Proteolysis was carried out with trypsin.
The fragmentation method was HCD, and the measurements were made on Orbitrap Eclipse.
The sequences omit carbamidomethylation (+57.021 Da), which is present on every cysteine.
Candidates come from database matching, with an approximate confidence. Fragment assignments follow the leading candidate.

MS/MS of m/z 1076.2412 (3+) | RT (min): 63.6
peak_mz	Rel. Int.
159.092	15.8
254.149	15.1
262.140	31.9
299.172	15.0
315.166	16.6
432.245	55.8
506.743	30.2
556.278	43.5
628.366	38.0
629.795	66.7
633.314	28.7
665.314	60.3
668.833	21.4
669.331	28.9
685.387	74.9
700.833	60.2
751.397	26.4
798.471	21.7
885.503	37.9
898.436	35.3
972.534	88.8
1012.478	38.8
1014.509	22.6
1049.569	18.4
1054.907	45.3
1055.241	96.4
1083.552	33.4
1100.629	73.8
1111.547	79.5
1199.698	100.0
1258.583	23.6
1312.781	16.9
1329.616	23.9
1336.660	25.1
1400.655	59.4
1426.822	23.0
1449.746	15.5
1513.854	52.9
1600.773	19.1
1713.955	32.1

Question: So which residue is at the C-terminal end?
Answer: Lysine (K)

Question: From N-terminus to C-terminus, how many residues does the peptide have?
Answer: 32 amino acid residues.

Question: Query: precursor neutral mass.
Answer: 3225.702 Da, i.e. (m/z − 1.00728) × 3.

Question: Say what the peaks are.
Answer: y2 = 262.140, y4 = 432.245, y6 = 628.366, y7 = 685.387, y8 = 798.471, y9 = 885.503, y10 = 972.534, y11 = 1100.629, y12 = 1199.698, y13 = 1312.781, y14 = 1426.822, y15 = 1513.854, b7 = 669.331, b9 = 898.436, b10 = 1012.478, b10++ = 506.743, b11 = 1111.547, b11++ = 556.278, b12 = 1258.583, b12++ = 629.795, b13 = 1329.616, b13++ = 665.314, b14 = 1400.655, b14++ = 700.833, b16 = 1600.773, b20++ = 1014.509, b14-CH4SO = 1336.660, b15-CH4SO = 1449.746, a11 = 1083.552, p-CH4SO+++ = 1054.907, GPV internal = 254.149, ISN internal = 315.166, p-CH4SO+++ iso1 = 1055.241

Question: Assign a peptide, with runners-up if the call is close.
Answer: [-17.0265]-QSGASVRTQNVM[+15.9949]AALSISNIVKSSLGPVGLDK 0.99

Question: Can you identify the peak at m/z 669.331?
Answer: The signal at m/z 669.331 corresponds to b7, namely the first 7 residues (QSGASVR), charge 1+.